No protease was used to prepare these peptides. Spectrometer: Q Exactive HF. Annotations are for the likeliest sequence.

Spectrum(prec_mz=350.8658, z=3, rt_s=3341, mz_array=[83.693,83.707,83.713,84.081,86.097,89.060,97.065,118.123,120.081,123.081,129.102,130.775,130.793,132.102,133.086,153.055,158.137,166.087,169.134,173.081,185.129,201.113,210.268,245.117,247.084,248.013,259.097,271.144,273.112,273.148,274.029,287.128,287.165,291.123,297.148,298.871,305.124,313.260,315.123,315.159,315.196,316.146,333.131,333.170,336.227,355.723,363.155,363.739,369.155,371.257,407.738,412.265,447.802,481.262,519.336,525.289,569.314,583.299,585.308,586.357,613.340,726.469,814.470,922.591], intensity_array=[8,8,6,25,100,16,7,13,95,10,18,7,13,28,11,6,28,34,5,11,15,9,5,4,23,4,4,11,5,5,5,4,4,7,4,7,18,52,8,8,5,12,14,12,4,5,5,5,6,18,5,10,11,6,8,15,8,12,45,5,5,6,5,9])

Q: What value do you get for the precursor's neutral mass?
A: Subtract 1.00728 from the m/z and multiply the result by 3: 1049.576 Da.

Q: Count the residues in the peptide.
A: Peptide length = 9 residues.

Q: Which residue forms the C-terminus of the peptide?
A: Phenylalanine, F.

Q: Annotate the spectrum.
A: 84.081 -> K-NH3 immonium | 86.097 -> L/I immonium | 120.081 -> F immonium | 129.102 -> b2 2+ | 166.087 -> y1 | 407.738 -> b7 2+ | 586.357 -> b5 | 814.470 -> b7

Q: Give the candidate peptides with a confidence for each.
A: KKISELDAF
Est. probability: 0.95

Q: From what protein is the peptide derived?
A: Proteasome activator complex subunit 1 (PSME1, Q06323), residues 35 to 43.

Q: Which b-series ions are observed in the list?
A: b2, b5 and b7.

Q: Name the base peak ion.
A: m/z 86.097: L/I immonium, the immonium ion of leucine or isoleucine.

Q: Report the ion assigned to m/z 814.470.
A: m/z 814.470: b7, the first 7 residues (KKISELD), charge 1+.